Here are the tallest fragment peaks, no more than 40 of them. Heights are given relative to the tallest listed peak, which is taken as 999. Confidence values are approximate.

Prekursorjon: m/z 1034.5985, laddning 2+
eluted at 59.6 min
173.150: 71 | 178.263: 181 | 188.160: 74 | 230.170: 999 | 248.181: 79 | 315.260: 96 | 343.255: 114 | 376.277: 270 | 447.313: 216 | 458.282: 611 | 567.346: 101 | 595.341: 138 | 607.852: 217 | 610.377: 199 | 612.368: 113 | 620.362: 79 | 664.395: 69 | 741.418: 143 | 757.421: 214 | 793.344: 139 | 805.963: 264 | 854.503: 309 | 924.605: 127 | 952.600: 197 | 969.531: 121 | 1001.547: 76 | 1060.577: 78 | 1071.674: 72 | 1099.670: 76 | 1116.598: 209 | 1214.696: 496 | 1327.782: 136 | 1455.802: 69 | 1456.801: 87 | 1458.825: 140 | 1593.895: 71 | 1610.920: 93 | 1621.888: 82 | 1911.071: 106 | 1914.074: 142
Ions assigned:
* 376.277 = y1
* 447.313 = y2
* 610.377 = y3
* 741.418 = y4
* 854.503 = y5
* 969.531 = y6
* 1116.598 = y7
* 1610.920 = y9
* 805.963 = y9 2+
* 343.255 = b1
* 458.282 = b2
* 595.341 = b3
* 952.600 = b4
* 1099.670 = b5
* 1214.696 = b6
* 607.852 = b6 2+
* 1327.782 = b7
* 664.395 = b7 2+
* 1458.825 = b8
* 1621.888 = b9
* 1593.895 = y9-NH3
* 315.260 = a1
* 567.346 = a3
* 924.605 = a4
* 1071.674 = a5
* 620.362 = internal K[+229.1629]FD
* 757.421 = internal DHK[+229.1629]F
* 230.170 = tag ion
Best match: [+229.1629]-LDHK[+229.1629]FDLMYAK[+229.1629]
How sure: very strong
Mods: a TMT 6/10/11-plex tag on the N-terminus, a TMT 6/10/11-plex tag on K4 and a TMT 6/10/11-plex tag on K11; Mass error: +1.4 ppm; Matched intensity: 83%; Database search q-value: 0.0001; Precursor neutral mass: 2067.182 Da

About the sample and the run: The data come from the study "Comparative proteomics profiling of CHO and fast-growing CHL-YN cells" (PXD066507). The biological material was derived from Cricetulus griseus. The sample: tmt channels: CHO-K1-IgG cells, CHL-YN-IgG cells, lung tissue (triplicates); fraction: 24. Digestion was done with trypsin. Mass spectrometer: Orbitrap Fusion Lumos. Fragmentation method: HCD.